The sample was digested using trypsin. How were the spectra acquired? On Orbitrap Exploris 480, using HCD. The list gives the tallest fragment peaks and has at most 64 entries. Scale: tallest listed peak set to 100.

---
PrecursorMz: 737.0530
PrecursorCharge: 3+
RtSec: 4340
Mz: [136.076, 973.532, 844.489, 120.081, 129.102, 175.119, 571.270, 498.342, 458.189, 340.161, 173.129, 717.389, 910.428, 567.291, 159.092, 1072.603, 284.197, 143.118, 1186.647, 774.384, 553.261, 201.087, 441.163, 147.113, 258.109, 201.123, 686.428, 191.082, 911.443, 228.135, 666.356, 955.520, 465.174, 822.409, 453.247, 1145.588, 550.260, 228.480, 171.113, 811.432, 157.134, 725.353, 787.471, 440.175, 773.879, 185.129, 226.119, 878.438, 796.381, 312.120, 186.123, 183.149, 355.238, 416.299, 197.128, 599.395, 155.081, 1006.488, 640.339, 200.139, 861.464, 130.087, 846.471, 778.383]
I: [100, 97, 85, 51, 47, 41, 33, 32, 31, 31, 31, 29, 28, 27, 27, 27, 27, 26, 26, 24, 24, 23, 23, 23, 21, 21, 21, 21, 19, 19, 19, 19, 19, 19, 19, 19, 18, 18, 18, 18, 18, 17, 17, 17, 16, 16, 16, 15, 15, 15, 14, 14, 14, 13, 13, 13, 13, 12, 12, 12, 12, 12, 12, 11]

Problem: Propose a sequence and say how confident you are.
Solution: QEAEIPGANLNVEGTSTPLLR
Match probability: 99%

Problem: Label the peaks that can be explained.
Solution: 175.119 = y1, 498.342 = y4, 599.395 = y5, 686.428 = y6, 787.471 = y7, 844.489 = y8, 973.532 = y9, 1072.603 = y10, 1186.647 = y11, 258.109 = b2, 458.189 = b4, 571.270 = b5, 725.353 = b7, 796.381 = b8, 910.428 = b9, 955.520 = y9-H2O, 811.432 = y16-NH3++, 312.120 = b3-NH3, 440.175 = b4-H2O, 441.163 = b4-NH3, 553.261 = b5-H2O, 778.383 = b8-H2O, 1006.488 = b10-NH3, 155.081 = int PG, 200.139 = int NL-CO, 201.087 = int EA, 226.119 = int PGA, 228.135 = int NL, 340.161 = int PGAN, 453.247 = int PGANL, 567.291 = int PGANLN

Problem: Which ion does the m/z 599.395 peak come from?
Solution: m/z: 599.395 | Ion: y5 | Description: the last 5 residues (TPLLR), charge 1+

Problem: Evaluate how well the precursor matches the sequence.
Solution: Error in ppm: -0.7 (calculated m/z 737.0535).

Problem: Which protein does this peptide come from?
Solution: Transcription termination factor 2 (TTF2, Q9UNY4), residues 708 to 728.

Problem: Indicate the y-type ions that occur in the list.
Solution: y1, y4, y5, y6, y7, y8, y9, y10 and y11.